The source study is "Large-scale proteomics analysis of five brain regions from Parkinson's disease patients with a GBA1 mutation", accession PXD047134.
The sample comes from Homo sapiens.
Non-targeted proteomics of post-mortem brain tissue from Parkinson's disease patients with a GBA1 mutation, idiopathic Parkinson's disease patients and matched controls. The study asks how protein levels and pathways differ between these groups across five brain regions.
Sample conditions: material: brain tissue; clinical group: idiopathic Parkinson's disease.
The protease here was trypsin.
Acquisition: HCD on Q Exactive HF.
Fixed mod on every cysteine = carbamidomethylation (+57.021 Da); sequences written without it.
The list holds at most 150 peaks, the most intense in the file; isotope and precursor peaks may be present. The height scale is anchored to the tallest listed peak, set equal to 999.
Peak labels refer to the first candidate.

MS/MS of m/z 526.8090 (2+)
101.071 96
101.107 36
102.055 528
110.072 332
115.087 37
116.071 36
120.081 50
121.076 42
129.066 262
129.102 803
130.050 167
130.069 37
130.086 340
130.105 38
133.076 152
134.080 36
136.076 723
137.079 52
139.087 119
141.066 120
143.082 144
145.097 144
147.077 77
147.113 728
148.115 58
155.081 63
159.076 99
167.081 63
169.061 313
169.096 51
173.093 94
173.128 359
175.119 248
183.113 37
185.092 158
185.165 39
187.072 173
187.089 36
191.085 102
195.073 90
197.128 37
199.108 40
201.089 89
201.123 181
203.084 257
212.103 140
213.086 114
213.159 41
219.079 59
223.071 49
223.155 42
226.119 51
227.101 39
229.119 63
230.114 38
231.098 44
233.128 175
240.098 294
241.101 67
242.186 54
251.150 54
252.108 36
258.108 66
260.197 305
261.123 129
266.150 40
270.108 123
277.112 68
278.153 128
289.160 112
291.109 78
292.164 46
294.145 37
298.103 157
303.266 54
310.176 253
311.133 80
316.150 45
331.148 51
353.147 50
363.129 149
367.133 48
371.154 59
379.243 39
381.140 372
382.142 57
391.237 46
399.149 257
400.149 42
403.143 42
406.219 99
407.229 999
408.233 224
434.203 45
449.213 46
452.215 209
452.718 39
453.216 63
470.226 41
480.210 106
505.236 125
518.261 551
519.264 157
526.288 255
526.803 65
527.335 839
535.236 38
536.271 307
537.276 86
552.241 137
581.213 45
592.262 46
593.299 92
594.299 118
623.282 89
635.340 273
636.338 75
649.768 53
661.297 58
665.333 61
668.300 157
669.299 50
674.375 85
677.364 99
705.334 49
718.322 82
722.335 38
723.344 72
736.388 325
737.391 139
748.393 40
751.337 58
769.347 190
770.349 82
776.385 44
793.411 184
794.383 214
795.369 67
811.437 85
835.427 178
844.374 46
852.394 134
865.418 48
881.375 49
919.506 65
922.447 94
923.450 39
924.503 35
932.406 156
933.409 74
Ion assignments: 101.11 -> a1, 102.06 -> imm(E), 110.07 -> imm(H), 129.10 -> y1-H2O, 130.09 -> y1-NH3, 147.11 -> y1, 148.12 -> y1 iso1, 242.19 -> b2, 260.20 -> y2, 379.24 -> b3, 406.22 -> y7++, 674.38 -> y6, 811.44 -> y7
Peptide call: KIHGEIDIK (90%)
PTMs: none | Calculated monoisotopic mass: 1051.6026 Da | Matched intensity: 17% | Bond coverage: 4 of 8 | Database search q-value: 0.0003 | Observed mass: 1051.603 Da
Probable co-eluting peptide: EGETVEPYK (2+, m/z 526.25): 187.07 -> b2, 310.18 -> y2, 407.23 -> y3, 536.27 -> y4, 635.34 -> y5, 736.39 -> y6, 922.45 -> y8